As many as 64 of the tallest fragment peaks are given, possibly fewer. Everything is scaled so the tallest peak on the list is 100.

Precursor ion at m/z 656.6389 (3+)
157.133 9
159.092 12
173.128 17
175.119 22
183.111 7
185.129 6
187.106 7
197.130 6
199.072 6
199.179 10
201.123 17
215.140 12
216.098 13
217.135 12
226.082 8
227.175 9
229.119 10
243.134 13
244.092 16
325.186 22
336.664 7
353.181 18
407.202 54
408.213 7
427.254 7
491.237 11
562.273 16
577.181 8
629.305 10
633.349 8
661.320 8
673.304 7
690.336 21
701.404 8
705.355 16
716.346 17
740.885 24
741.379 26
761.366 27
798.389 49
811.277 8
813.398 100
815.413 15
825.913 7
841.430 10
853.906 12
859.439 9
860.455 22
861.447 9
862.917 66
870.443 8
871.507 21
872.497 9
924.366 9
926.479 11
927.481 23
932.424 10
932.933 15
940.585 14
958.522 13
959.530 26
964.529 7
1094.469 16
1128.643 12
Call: NEEDATELVALAQAMNAR plus a sodium ion in place of a proton (+21.982 Da), site not determined
Confidence: high, 90%
Taxon: Cricetulus griseus
Measured neutral mass: 1966.895 Da
Matched peaks: 175.119 y1, 216.098 a2, 226.082 b2-H2O, 244.092 b2, 491.237 y4, 562.273 y5, 673.304 y6-NH3, 690.336 y6, 705.355 y13²⁺, 740.885 y14²⁺, 761.366 y7, 798.389 y15²⁺, 811.277 b7, 853.906 y16-H2O²⁺, 862.917 y16²⁺, 924.366 b8, 1094.469 b10

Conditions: In terms of species, the sample is from Cricetulus griseus. Experimental condition: strain: CHO-K1 (monoclonal antibody producing); material: cells; medium: SFM-II; treatment: temperature shift to 31 °C. Proteolytic enzyme: trypsin. Note that the data were acquired on Orbitrap Eclipse with HCD fragmentation.